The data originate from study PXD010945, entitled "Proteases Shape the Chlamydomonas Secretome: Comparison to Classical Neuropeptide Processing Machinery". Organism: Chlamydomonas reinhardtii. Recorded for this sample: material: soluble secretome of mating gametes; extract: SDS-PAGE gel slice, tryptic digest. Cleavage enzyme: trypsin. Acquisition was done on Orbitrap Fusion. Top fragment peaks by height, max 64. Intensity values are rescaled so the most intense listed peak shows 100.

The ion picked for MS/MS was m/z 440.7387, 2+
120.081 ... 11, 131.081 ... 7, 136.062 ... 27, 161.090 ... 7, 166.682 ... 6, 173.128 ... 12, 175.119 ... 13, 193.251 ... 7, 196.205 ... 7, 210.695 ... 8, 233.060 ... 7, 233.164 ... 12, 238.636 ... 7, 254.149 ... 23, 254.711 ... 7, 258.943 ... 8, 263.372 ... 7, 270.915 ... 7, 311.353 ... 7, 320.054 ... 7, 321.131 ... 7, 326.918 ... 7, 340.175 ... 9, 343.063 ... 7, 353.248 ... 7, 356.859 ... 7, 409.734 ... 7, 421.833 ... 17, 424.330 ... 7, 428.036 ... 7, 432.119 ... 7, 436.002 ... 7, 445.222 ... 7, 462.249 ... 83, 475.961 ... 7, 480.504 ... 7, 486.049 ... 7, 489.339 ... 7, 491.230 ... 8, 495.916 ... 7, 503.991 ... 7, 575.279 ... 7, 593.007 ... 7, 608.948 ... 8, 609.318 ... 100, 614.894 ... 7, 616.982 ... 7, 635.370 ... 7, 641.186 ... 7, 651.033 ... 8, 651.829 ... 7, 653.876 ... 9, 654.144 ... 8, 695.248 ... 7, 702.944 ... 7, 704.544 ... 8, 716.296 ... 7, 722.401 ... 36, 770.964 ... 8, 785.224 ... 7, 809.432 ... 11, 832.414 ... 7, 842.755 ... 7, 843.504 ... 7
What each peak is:
120.081,imm. F
131.081,a2
175.119,y1
254.149,b3-H2O
445.222,y4-NH3
462.249,y4
609.318,y5
722.401,y6
809.432,y7
Proposed peptide: ASLFGMVR (very strong)
Calculated mass: 879.4637 Da | Precursor error: -0.9 ppm | Bonds covered: 5 of 7 | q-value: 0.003 | Protein match: Importin N-terminal domain-containing protein (CHLRE_13g562450v5, A0A2K3CZ13) | Taxon: Chlamydomonas reinhardtii | Observed mass: 879.463 Da